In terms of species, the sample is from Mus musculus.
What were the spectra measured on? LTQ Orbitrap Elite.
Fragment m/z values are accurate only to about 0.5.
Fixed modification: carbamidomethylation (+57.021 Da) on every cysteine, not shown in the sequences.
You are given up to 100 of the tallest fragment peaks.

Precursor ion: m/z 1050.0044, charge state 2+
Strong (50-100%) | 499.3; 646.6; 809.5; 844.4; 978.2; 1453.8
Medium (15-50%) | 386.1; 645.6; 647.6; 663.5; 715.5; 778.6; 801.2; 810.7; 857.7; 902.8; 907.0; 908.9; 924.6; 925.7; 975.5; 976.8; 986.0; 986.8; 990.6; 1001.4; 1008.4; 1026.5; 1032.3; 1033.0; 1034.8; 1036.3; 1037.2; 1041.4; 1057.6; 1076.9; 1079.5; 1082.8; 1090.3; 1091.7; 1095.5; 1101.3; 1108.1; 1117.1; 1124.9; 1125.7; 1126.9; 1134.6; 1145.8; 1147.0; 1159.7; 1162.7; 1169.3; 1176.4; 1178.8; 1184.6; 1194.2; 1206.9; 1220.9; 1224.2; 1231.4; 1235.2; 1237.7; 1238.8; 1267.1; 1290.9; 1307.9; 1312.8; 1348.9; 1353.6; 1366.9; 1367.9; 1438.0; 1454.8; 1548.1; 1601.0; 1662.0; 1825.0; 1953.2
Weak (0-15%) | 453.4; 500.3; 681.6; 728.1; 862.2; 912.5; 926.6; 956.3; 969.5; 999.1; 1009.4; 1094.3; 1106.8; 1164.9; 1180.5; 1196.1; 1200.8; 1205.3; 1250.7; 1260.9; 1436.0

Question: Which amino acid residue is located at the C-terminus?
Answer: Residue: lysine (K).

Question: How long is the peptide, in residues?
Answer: 17 amino acid residues.

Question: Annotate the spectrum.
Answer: y5 681.6, y6 809.5, y7 924.6, y9 1124.9, y10 1237.7, y11 1366.9, y12 1453.8, y13 1601.0, y13^2 801.2, y14^2 857.7, b3 386.1, b4 499.3, b5 646.6, b7 862.2, b8 975.5, b14 1662.0, b16 1953.2, b6-H2O 715.5, b7-H2O 844.4, b15 or y15-H2O 1825.0, prec-H2O^2 1041.4, b4 13C 500.3, b5 13C 647.6, y6 13C 810.7, y7 13C 925.7, y11 13C 1367.9, y12 13C 1454.8

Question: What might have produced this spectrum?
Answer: [-17.0265]-CLELFSELAEDKENYKK
Confidence in the match: 0.99

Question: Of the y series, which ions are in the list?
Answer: y5, y6, y7, y9, y10, y11, y12, y13 and y14.

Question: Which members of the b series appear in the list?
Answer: b3, b4, b5, b7, b8, b14 and b16.

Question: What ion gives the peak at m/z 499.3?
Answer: The annotation at m/z 499.3 is b4, which stands for the first 4 residues (CLEL), charge 1+.

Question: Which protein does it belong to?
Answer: Heat shock protein HSP 90-beta (Hsp90ab1, P11499), residues 412 to 428.